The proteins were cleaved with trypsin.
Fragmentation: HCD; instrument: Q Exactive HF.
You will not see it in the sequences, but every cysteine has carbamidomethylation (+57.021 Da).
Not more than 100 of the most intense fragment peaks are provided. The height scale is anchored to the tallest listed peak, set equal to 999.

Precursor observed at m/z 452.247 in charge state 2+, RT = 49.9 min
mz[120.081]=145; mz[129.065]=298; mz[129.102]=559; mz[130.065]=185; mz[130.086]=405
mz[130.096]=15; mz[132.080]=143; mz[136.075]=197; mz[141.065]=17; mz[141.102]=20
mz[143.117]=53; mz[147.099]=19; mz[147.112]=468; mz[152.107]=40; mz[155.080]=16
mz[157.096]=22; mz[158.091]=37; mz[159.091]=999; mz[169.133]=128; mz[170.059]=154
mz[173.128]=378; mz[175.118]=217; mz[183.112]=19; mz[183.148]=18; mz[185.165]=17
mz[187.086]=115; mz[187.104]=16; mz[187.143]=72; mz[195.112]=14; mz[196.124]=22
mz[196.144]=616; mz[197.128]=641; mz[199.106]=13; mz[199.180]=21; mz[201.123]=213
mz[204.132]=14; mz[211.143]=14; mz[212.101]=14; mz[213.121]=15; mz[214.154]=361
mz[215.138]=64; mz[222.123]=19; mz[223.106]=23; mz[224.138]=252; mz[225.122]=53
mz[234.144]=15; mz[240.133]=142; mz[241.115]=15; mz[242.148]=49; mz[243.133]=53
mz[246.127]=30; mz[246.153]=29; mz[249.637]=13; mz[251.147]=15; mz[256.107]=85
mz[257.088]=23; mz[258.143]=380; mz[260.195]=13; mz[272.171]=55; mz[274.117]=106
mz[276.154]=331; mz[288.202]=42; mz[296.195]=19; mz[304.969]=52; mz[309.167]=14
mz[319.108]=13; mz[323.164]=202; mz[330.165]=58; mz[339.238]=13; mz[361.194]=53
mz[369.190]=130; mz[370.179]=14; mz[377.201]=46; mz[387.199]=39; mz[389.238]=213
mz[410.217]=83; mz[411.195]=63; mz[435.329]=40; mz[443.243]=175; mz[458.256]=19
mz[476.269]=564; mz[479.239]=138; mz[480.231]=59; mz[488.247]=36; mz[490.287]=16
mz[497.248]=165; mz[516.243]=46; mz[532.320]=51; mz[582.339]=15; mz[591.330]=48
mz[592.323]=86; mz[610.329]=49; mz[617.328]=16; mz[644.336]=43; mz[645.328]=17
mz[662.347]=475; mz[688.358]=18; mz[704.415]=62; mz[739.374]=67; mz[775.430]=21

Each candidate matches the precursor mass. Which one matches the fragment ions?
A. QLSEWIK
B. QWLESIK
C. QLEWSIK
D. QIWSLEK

Option D. Matching the b and y ions to the spectrum gives 5 for A, 4 for B, 5 for C and 7 for D.

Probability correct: 99%
Annotation: 129.102 y1-H2O | 130.086 y1-NH3 | 147.112 y1 | 159.091 imm. W | 214.154 a2 | 215.138 internal LE-CO | 224.138 b2-H2O | 225.122 b2-NH3 | 242.148 b2 | 243.133 internal LE | 256.107 internal WS-H2O | 258.143 y2-H2O | 274.117 internal WS | 276.154 y2 | 323.164 y5-NH3++ | 330.165 internal SLE | 369.190 internal IWS-H2O | 387.199 internal IWS | 389.238 y3 | 410.217 b3-H2O | 443.243 precursor-H2O++ | 458.256 y4-H2O | 476.269 y4 | 497.248 b4-H2O | 516.243 internal WSLE | 610.329 b5-H2O | 644.336 y5-H2O | 662.347 y5 | 739.374 b6-H2O | 775.430 y6
Probable co-eluting peptide: SLLTLTEK (2+), giving 201.123 b2 | 377.201 y3 | 490.287 y4 | 591.330 y5 | 704.415 y6